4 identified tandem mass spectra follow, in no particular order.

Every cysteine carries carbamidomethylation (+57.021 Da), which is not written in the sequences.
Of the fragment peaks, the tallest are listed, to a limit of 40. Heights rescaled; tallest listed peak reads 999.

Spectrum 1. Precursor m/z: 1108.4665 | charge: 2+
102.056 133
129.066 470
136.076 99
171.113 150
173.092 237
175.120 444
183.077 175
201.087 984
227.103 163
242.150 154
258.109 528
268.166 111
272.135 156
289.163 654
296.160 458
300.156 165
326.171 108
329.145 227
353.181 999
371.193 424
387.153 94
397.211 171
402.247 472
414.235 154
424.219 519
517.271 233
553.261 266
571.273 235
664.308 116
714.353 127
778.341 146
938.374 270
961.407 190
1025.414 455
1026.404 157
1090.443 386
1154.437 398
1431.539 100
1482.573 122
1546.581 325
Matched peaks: 175.12 (y1), 289.16 (y2), 402.25 (y3), 517.27 (y4), 664.31 (y5), 778.34 (y6), 938.37 (y7), 1025.41 (y8), 201.09 (b2), 300.16 (b3), 272.14 (y2-NH3), 714.35 (y6-CH4SO), 183.08 (b2-H2O), 102.06 (a1), 173.09 (a2), 129.07 (int(GA)), 171.11 (int(AV)), 258.11 (int(GAE)), 136.08 (Y immonium)
Assignment: EAVGAEVDEYQSCNM[Oxidation]DINR
Match confidence: good
Alternatives: EAVAGEVDEYQSCNM[Oxidation]DINR (speculative)
Two adjacent residues could be the other way round.
Formula: C88H138N26O37S2 | Monoisotopic mass: 2214.9158 Da | Error: +1.2 ppm | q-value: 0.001 | Stretches of unproven order: E1-A2, G4-Q11

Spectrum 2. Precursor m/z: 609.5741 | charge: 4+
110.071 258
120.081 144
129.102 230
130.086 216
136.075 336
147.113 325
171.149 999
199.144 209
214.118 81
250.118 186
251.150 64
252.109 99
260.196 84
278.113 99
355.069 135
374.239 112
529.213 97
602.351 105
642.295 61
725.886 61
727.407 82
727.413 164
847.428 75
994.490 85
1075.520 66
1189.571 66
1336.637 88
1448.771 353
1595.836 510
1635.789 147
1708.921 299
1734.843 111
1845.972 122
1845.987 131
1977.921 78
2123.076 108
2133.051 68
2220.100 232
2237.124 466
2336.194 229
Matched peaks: 147.11 (y1), 260.20 (y2), 374.24 (y3), 602.35 (y5), 1448.77 (y12), 1595.84 (y13), 1708.92 (y14), 1845.99 (y15), 2123.08 (y17), 2237.12 (y18), 2336.19 (y19), 199.14 (b2), 129.10 (y1-H2O), 130.09 (y1-NH3), 2220.10 (y18-NH3), 171.15 (a2), 214.12 (int(VN)), 250.12 (int(NY-CO)), 251.15 (int(HL)), 252.11 (int(NH)), 278.11 (int(NY)), 529.21 (int(NYNH)), 110.07 (H immonium), 120.08 (F immonium), 136.08 (Y immonium)
Assignment: VVNYNHLFPTRYTLDVENIK
Match confidence: firm
Alternatives: n/a
Formula: C112H171N29O32 | Monoisotopic mass: 2434.2645 Da | Error: +1.1 ppm | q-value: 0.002 | Stretches of unproven order: Y4-N5, P9-D15, V16-E17

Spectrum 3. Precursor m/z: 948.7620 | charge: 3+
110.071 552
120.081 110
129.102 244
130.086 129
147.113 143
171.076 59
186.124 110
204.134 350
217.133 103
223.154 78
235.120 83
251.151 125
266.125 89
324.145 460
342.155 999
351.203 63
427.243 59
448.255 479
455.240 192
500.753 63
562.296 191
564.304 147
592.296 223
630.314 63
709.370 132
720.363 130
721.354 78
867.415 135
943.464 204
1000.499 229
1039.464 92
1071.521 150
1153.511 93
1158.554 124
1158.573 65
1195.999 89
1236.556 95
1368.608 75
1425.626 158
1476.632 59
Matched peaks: 147.11 (y1), 204.13 (y2), 351.20 (y3), 448.26 (y4), 562.30 (y5), 709.37 (y6), 943.46 (y8), 1000.50 (y9), 500.75 (y9^2+), 1071.52 (y10), 1158.57 (y11), 630.31 (y12^2+), 342.16 (b3), 455.24 (b4), 592.30 (b5), 720.36 (b6), 867.42 (b7), 1039.46 (b9), 1153.51 (b10), 1368.61 (b12), 1425.63 (b13), 129.10 (y1-H2O), 130.09 (y1-NH3), 186.12 (y2-H2O), 324.15 (b3-H2O), 1236.56 (b11-H2O), 427.24 (a4), 564.30 (a5), 223.15 (int(HI-CO)), 235.12 (int(PH)), 251.15 (int(HI)), 266.13 (int(HQ)), 110.07 (H immonium), 120.08 (F immonium)
Assignment: GFHIHQFGDNTNGCTSAGPHFNPFGK
Match confidence: firm
Alternatives: n/a
Formula: C126H174N38O37S | Monoisotopic mass: 2843.2623 Da | Error: +0.7 ppm | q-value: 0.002 | Stretches of unproven order: G1-H3, G8-D9, T11-N12, P19-H20

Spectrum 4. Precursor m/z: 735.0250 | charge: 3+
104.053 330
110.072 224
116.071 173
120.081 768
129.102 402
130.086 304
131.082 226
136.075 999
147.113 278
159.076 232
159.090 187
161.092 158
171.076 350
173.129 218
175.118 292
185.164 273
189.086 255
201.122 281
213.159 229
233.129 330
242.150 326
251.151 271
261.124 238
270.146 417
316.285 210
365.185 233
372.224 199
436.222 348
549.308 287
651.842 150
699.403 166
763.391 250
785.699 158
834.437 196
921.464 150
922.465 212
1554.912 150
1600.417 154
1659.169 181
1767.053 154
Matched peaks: 147.11 (y1), 365.19 (y3), 436.22 (y4), 549.31 (y5), 763.39 (y7), 834.44 (y8), 921.46 (y9), 189.09 (b2), 129.10 (y1-H2O), 130.09 (y1-NH3), 201.12 (y2-NH3), 372.22 (y4-CH4SO), 699.40 (y7-CH4SO), 171.08 (b2-H2O), 270.15 (b3-H2O), 161.09 (a2), 131.08 (int(SA-CO)), 159.08 (int(SA)), 185.16 (int(VL-CO)), 213.16 (int(VL)), 242.15 (int(LQ)), 104.05 (M immonium), 120.08 (F immonium)
Assignment: STVEAFLQTM[Oxidation]SASADVLAM[Oxidation]AK
Match confidence: good
Alternatives: n/a
Formula: C93H155N23O34S2 | Monoisotopic mass: 2202.0548 Da | Error: -0.7 ppm | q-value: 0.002 | Stretches of unproven order: S1-T2, V3-A12, D15-V16, M19-A20

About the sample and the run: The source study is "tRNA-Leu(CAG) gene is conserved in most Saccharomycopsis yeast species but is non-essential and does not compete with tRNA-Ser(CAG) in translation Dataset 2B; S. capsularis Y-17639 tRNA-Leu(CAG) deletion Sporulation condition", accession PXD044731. The origin of the sample is Saccharomycopsis capsularis. Digestion protease: trypsin. Acquisition instrument: Q Exactive. Note that fragments of known charge are reported as if singly charged.